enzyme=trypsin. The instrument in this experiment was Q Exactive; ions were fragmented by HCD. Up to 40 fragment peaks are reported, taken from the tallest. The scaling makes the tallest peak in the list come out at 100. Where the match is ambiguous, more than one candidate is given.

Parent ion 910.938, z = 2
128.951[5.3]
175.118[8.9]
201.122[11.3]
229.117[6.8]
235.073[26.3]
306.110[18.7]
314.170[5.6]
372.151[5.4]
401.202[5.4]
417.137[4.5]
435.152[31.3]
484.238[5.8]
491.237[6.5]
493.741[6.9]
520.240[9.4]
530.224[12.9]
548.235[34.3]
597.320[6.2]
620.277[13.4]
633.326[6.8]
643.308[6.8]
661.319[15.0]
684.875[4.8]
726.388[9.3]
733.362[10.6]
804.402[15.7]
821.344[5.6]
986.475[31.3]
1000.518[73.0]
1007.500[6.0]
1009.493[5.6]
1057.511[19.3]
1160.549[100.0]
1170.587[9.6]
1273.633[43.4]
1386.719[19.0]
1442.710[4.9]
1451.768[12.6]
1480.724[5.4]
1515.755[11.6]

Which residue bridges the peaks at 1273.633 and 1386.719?
Spacing 113.086 -> leucine or isoleucine (L/I), residue mass 113.084.

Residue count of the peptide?
The peptide has 16 residues.

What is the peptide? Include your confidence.
1. M(+15.99)SAELIC(+57.02)PVAIEQGMR | secure, 98%

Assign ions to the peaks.
1160.55,y10+
1000.52,y9+
1273.63,y11+
548.24,b5+
435.15,b4+
235.07,b2+
1386.72,y12+
306.11,b3+
804.40,y7+
661.32,b6+
620.28,y5+
530.22,b5-H2O+
1515.76,y13+
733.36,y6+
520.24,a5+
175.12,y1+
643.31,b6-H2O+
633.33,a6+
491.24,y4+
597.32,b6-CH4SO+
484.24,b5-CH4SO+
314.17,internal AEL
821.34,b7+
401.20,internal SAEL
417.14,b4-H2O+

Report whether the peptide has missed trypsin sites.
Missed sites: 0.

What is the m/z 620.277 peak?
Ion y5+ is the peak at m/z 620.277: the last 5 residues (EQGMR), charge 1+.